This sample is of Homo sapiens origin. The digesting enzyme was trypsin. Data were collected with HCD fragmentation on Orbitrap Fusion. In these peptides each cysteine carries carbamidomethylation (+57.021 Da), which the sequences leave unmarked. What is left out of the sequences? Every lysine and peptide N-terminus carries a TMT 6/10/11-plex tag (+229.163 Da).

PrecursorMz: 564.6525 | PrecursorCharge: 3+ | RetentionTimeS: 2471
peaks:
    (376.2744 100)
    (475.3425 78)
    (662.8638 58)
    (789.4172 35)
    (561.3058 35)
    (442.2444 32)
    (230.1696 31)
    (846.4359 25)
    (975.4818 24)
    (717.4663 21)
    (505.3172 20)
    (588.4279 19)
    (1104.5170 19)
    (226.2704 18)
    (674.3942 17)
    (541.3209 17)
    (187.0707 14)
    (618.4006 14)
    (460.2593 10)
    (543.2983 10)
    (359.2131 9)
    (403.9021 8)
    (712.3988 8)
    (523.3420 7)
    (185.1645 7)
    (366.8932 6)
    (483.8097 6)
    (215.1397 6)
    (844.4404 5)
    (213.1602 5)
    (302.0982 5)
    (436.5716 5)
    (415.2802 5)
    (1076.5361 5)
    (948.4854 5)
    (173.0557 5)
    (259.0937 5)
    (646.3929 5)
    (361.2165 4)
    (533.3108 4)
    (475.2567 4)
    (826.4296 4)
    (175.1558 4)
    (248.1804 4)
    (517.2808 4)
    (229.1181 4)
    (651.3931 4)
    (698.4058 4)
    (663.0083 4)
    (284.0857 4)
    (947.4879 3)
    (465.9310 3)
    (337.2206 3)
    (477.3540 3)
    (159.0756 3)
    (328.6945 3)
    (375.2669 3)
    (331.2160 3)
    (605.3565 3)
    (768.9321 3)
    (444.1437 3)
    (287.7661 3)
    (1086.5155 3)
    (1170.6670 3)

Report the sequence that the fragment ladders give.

The precursor m/z of 564.6525 at charge 3+ translates to a neutral mass of 1690.936 Da.

y series from the C-terminal end, starting value H2O + H+ (19.018):
y1 376.2744: +357.2566 = K(+229.16)
y2 475.3425: +99.0681 = V
y3 588.4279: +113.0854 = L/I
y4 717.4663: +129.0384 = E
Intact peptide (MH+) less the final y ion: 974.48 = unidentified residues

From the N-terminus, the b series, with one proton (1.007) as its origin:
b1 359.2131: +358.2058 = E with the terminal +229.16
b2 460.2593: +101.0462 = T
b3 561.3058: +101.0465 = T
b4 674.3942: +113.0884 = L/I
b5 789.4172: +115.0230 = D
b6 846.4359: +57.0187 = G
b7 975.4818: +129.0459 = E
b8 1104.5170: +129.0352 = E
MH+ minus water minus the last b ion: 569.42 = unidentified residues

Assigned peptide ETTIDGEELVK, theoretical mass 1690.939 Da. The ladders do not distinguish L from I.

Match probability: 0.99
Ion assignments: 376.2744 (y1) | 475.3425 (y2) | 789.4172 (b5) | 561.3058 (b3) | 442.2444 (b2-H2O) | 230.1696 (intact tag) | 846.4359 (b6) | 975.4818 (b7) | 717.4663 (y4) | 588.4279 (y3) | 1104.5170 (b8) | 674.3942 (b4) | 187.0707 (internal GE) | 460.2593 (b2) | 543.2983 (b3-H2O) | 359.2131 (b1) | 185.1645 (internal LV-CO) | 215.1397 (internal TI) | 213.1602 (internal LV) | 302.0982 (internal DGE) | 173.0557 (internal DG) | 259.0937 (internal EE) | 646.3929 (a4) | 533.3108 (a3) | 229.1181 (internal ID) | 284.0857 (internal DGE-H2O) | 947.4879 (a7) | 159.0756 (internal GE-CO) | 331.2160 (a1) | 1086.5155 (b8-H2O)